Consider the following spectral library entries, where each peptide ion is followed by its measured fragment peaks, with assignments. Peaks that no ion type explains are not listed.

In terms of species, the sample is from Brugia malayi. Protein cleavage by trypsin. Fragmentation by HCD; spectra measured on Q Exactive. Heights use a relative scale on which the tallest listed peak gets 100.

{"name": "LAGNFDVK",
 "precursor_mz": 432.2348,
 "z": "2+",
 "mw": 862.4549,
 "peaks": [[101.07, 3, "int. AG-CO"], [120.08, 44, "Imm-F"], [129.07, 7, "int. AG"], [129.10, 39, "y1-H2O"], [130.09, 33, "y1-NH3"], [144.08, 3, "int. GN-CO"], [147.11, 49, "y1"], [157.13, 80, "a2"], [172.07, 33, "int. GN"], [185.13, 39, "b2"], [187.11, 8, "int. DV-CO"], [215.10, 3, "int. DV"], [228.17, 7, "y2-H2O"], [229.15, 2, "y2-NH3"], [234.12, 7, "int. NF-CO"], [235.11, 4, "int. FD-CO"], [242.15, 3, "b3"], [243.11, 15, "int. AGN"], [246.18, 55, "y2"], [262.12, 10, "int. NF"], [263.10, 14, "int. FD"], [319.14, 10, "int. GNF"], [361.21, 14, "y3"], [377.14, 10, "int. NFD"], [390.18, 3, "int. AGNF"], [434.17, 16, "int. GNFD"], [508.27, 10, "y4"], [622.32, 5, "y5"], [679.34, 100, "y6"], [750.37, 77, "y7"]]}
Match probability: 99%

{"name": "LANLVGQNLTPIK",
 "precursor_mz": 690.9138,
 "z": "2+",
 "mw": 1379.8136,
 "peaks": [[101.07, 10, "Imm-Q"], [129.10, 21, "y1-H2O"], [130.09, 21, "y1-NH3"], [147.11, 45, "y1"], [157.13, 42, "a2"], [171.11, 9, "int. TP-CO"], [183.15, 44, "int. PI-CO"], [185.13, 57, "b2"], [185.16, 9, "int. LV-CO"], [186.09, 39, "int. AN"], [199.11, 8, "int. TP"], [200.14, 48, "int. NL-CO"], [211.14, 16, "int. PI"], [213.16, 7, "int. LV"], [215.14, 6, "int. LT"], [228.13, 21, "int. NL"], [243.11, 6, "int. QN"], [260.20, 13, "y2"], [285.15, 5, "int. VGQ"], [299.17, 89, "b3"], [300.13, 10, "int. GQN"], [327.20, 11, "int. NLV"], [357.25, 83, "y3"], [384.26, 24, "a4"], [398.24, 7, "y7-H2O^2+"], [412.25, 28, "b4"], [440.29, 7, "y4-H2O"], [458.30, 27, "y4"], [483.33, 7, "a5"], [494.30, 7, "b5-NH3"], [511.32, 10, "b5"], [685.42, 8, "y6"], [870.50, 100, "y8"], [969.57, 55, "y9"], [1007.55, 5, "b10-NH3"], [1082.66, 7, "y10"], [1196.69, 5, "y11"]]}
Match probability: 99%